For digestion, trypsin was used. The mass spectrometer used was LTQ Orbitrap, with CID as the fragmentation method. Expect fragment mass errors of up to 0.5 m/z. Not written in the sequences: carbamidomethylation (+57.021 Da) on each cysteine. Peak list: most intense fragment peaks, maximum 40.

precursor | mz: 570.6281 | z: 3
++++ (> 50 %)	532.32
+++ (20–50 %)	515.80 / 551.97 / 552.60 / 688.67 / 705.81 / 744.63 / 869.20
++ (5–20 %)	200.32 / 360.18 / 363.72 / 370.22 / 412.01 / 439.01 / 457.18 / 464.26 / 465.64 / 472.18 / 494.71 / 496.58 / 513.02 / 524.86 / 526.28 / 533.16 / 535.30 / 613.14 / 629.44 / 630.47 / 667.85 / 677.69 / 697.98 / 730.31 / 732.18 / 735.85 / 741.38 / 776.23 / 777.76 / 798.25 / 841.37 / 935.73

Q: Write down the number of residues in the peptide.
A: It contains 14 residues.

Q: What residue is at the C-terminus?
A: Phenylalanine (F)

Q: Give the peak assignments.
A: 360.18 is y3+, 515.80 is b13+++, 532.32 is y13+++, 613.14 is y10++ or b5+, 677.69 is y11++, 741.38 is y12++, 744.63 is b12++, 798.25 is y13++, 841.37 is b7+, 869.20 is y7+

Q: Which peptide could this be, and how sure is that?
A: DLKKQEVYQAFHGF
Confidence in the match: 0.99

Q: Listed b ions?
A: b7, b12 and b13.

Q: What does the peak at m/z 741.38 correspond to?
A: The peak at m/z 741.38 comes from y12++, that is, the last 12 residues (KKQEVYQAFHGF), charge 2+.